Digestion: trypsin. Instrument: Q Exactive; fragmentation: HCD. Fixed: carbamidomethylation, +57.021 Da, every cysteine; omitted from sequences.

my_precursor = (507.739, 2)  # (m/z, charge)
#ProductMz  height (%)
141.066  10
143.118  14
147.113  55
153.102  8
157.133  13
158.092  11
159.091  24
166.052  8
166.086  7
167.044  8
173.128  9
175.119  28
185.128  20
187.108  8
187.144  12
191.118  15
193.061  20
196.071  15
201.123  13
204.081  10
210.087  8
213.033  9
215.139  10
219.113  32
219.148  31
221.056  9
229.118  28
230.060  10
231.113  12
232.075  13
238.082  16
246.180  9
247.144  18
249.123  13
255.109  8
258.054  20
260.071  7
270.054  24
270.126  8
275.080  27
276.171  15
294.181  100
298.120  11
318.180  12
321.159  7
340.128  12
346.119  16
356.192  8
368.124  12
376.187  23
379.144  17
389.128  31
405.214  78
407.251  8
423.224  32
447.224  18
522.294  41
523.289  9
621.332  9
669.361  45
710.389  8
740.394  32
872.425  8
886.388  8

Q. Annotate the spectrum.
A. 147.113 is y1 +K | 294.181 is y2 +F | 423.224 is y3 +E | 522.294 is y4 +V | 669.361 is y5 +F | 740.394 is y6 +A | 275.080 is b2 +NC | 346.119 is b3 +A | 276.171 is y2-H2O | 405.214 is y3-H2O | 258.054 is b2-NH3 | 318.180 is internal-AFV | 376.187 is internal-FVE | 379.144 is internal-CAF | 447.224 is internal-AFVE

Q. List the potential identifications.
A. NCAFVEFK (prob. 0.99)

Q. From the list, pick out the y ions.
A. y1, y2, y3, y4, y5 and y6.